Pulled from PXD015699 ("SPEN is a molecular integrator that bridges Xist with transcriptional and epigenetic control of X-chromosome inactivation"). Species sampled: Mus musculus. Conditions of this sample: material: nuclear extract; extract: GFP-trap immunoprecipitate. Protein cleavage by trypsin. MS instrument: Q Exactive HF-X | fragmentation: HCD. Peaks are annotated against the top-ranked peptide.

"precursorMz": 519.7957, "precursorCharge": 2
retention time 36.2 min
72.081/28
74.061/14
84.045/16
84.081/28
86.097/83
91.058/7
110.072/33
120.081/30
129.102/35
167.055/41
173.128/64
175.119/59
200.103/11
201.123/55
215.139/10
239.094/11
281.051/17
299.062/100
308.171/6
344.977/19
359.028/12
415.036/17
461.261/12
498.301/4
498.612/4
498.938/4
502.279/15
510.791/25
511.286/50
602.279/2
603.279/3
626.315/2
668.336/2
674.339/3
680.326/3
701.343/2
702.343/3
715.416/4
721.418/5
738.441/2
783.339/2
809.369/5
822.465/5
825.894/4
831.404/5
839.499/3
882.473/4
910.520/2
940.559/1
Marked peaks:
74.061 → immonium T
84.045 → immonium Q-NH3
86.097 → immonium L/I
120.081 → immonium F
175.119 → y1
200.103 → b2
461.261 → y3-NH3
510.791 → precursor-H2O 2+
511.286 → precursor-NH3 2+
721.418 → y5-NH3
738.441 → y5
822.465 → y6-NH3
910.520 → y7
Ranking:
  QATFLFRR (prob. 95%)
Mods: none; Elemental formula: C48H75N15O11; Monoisotopic mass: 1037.5770 Da; Mass error: -0.2 ppm; From protein: UAP56-interacting factor (Fyttd1, Q91Z49); Taxon: Mus musculus; Observed mass: 1037.577 Da; Residues whose order the peaks leave open: F4-R7